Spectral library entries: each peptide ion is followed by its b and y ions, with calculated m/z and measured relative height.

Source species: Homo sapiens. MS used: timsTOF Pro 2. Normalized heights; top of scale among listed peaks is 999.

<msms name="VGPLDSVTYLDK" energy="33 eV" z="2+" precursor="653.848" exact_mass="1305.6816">
<mz_array>254.15 367.23 375.22 482.26 538.29 569.29 639.33 668.36 738.40 769.41 825.44 932.47 940.46 1053.55 1150.60 1207.62</mz_array>
<intensity_array>315 422 65 434 387 363 684 232 244 464 999 59 577 595 274 256</intensity_array>
<label>"b3" "b4" "y3" "b5" "y4" "b6" "y5" "b7" "y6" "b8" "y7" "b9" "y8" "y9" "y10" "y11"</label>
</msms>

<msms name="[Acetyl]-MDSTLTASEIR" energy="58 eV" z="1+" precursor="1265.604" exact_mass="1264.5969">
<mz_array>288.20 417.25 477.16 575.31 590.25 691.30 789.45 977.53 1091.49 1092.55</mz_array>
<intensity_array>999 819 640 819 653 128 666 679 563 359</intensity_array>
<label>"y2" "y3" "b4" "y5" "b5" "b6" "y7" "y9" "b10" "y10"</label>
</msms>

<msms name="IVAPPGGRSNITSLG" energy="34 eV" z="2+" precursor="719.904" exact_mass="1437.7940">
<mz_array>213.16 284.20 377.20 381.25 691.36 835.48 904.48 949.52 961.51 1058.56 1062.61 1155.61 1163.65 1226.65 1250.69</mz_array>
<intensity_array>799 999 372 636 427 500 91 263 91 672 209 445 336 763 109</intensity_array>
<label>"b2" "b3" "y4" "b4" "y7" "b9" "y9" "b10" "y10" "y11" "b11" "y12" "b12" "y13" "b13"</label>
</msms>

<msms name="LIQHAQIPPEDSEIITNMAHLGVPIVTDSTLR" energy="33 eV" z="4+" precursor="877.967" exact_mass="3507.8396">
<mz_array>288.20 389.25 396.22 451.27 476.28 492.29 501.28 563.33 564.31 579.33 591.31 621.83 635.87 665.34 691.39 692.36 704.40 729.86 739.92 786.41 791.43 804.47 842.95 862.46 893.47 901.53 904.51 912.99 969.53 1001.56 1026.07 1051.53 1090.59 1120.06 1191.62 1205.12 1242.65 1254.65 1256.14 1304.67</mz_array>
<intensity_array>95 100 168 146 111 120 999 93 164 115 179 109 173 193 135 95 135 124 111 295 244 295 142 124 117 93 164 239 164 308 135 49 168 104 106 51 97 142 250 58</intensity_array>
<label>"y2" "y3" "y7++" "b8++" "y4" "b4" "y9++" "b5" "b10++" "y11++" "y5" "b11++" "y12++" "b12++" "b6" "y6" "y13++" "b13++" "y14++" "b14++" "y7" "b7" "b15++" "y16++" "b16++" "b8" "y8" "y17++" "y18++" "y9" "y19++" "b19++" "y20++" "b20++" "y22++" "b22++" "b11" "b23++" "y23++" "y24++"</label>
</msms>

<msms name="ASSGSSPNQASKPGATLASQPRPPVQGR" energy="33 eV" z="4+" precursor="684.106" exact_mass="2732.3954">
<mz_array>561.31 596.83 653.37 664.32 688.29 739.42 767.93 816.35 816.45 880.50 924.02 959.53 1102.51</mz_array>
<intensity_array>411 448 448 486 364 999 878 299 896 233 196 430 504</intensity_array>
<label>"y10++" "y11++" "y6" "b15++" "b8" "y14++" "y15++" "b9" "y16++" "y17++" "y18++" "y19++" "b12"</label>
</msms>

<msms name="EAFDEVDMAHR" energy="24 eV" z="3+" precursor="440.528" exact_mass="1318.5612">
<mz_array>312.18 315.14 364.68 383.21 429.20 463.18 486.71 514.26 560.25 592.22 595.77 629.28 728.35 806.32 857.39 972.42</mz_array>
<intensity_array>209 222 235 201 248 86 245 407 235 156 183 999 263 154 253 81</intensity_array>
<label>"y2" "y5++" "y6++" "y3" "y7++" "b4" "y8++" "y4" "y9++" "b5" "y10++" "y5" "y6" "b7" "y7" "y8"</label>
</msms>